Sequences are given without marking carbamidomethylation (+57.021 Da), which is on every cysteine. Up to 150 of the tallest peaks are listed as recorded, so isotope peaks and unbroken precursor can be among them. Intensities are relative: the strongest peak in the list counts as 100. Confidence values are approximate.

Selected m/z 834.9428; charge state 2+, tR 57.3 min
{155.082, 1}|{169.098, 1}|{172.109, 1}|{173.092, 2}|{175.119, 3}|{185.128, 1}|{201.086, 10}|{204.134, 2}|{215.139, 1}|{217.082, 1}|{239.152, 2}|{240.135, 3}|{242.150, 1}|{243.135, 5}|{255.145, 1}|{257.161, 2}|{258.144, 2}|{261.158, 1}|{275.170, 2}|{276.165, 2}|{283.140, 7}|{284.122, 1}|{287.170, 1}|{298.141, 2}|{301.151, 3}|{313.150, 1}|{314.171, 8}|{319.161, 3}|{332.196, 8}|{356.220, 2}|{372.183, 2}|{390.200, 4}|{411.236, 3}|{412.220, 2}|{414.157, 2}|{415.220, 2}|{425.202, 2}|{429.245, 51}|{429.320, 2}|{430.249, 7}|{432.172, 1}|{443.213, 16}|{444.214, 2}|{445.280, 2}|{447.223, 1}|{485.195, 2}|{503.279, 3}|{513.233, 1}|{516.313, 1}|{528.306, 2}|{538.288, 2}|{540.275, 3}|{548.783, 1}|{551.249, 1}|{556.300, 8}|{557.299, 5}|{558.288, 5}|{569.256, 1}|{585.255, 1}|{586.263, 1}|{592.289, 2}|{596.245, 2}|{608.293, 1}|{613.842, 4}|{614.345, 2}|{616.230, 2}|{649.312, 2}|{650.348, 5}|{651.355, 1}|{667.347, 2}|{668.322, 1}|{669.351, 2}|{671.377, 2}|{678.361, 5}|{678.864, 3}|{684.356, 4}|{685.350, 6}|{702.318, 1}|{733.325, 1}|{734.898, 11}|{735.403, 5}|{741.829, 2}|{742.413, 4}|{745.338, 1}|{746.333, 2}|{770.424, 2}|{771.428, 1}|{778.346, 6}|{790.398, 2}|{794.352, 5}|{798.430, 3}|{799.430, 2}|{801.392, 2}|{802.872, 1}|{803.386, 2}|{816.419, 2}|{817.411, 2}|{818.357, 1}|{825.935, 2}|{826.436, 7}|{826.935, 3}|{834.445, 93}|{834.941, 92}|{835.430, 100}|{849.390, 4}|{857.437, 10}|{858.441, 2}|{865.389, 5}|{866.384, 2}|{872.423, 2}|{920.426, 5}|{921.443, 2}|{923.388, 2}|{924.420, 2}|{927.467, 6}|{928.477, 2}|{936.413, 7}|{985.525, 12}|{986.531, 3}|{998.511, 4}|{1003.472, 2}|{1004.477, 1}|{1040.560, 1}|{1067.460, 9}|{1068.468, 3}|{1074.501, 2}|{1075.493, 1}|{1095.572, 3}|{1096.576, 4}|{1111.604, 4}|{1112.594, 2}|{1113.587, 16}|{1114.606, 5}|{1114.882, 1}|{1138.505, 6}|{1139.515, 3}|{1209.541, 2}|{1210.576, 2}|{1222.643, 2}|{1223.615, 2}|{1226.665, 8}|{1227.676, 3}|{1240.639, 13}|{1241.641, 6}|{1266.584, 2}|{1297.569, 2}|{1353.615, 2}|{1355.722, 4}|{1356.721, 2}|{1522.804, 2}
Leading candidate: AELEIQKDALEPGQK (near certain, 99%)
Mass error: -1.2 ppm | Share of listed intensity explained: 52% | Backbone bonds with an ion: 12 of 14
Peaks accounted for:
m/z 275.170: y2
m/z 332.196: y3
m/z 429.245: y4
m/z 558.288: y5
m/z 671.377: y6
m/z 742.413: y7
m/z 857.437: y8
m/z 985.525: y9
m/z 1113.587: y10
m/z 1226.665: y11
m/z 613.842: y11++
m/z 1355.722: y12
m/z 678.361: y12++
m/z 734.898: y13++
m/z 201.086: b2
m/z 314.171: b3
m/z 443.213: b4
m/z 556.300: b5
m/z 684.356: b6
m/z 927.467: b8
m/z 998.511: b9
m/z 1111.604: b10
m/z 1240.639: b11
m/z 669.351: b12++
m/z 257.161: y2-H2O
m/z 258.144: y2-NH3
m/z 411.236: y4-H2O
m/z 412.220: y4-NH3
m/z 540.275: y5-H2O
m/z 1095.572: y10-H2O
m/z 1096.576: y10-NH3
m/z 548.783: y10-NH3++
m/z 425.202: b4-H2O
m/z 538.288: b5-H2O
m/z 1222.643: b11-H2O
m/z 1223.615: b11-NH3
m/z 173.092: a2
m/z 415.220: a4
m/z 528.306: a5
m/z 825.935: precursor-H2O++
m/z 826.436: precursor-NH3++
m/z 834.941: precursor++
m/z 155.082: internal PG
m/z 185.128: internal AL
m/z 215.139: internal EL-CO
m/z 242.150: internal IQ
m/z 243.135: internal EL
m/z 283.140: internal PGQ
m/z 284.122: internal EPG
m/z 356.220: internal LEI
m/z 430.249: y4 13C
m/z 444.214: b4 13C
m/z 557.299: b5 13C
m/z 614.345: y11++ 13C
m/z 678.864: y12++ 13C
m/z 735.403: y13++ 13C
m/z 826.935: precursor-NH3++ 13C
m/z 858.441: y8 13C
m/z 928.477: b8 13C
m/z 986.531: y9 13C
m/z 1227.676: y11 13C
m/z 1241.641: b11 13C
m/z 1356.721: y12 13C

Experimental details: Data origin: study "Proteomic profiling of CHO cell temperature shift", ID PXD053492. Origin (species): Cricetulus griseus. Conditions of this sample: strain: CHO-K1 (monoclonal antibody producing); material: cells; medium: SFM-II; treatment: temperature shift to 31 °C. Enzymatic digestion was performed using trypsin. Spectra were recorded on Orbitrap Eclipse using HCD fragmentation.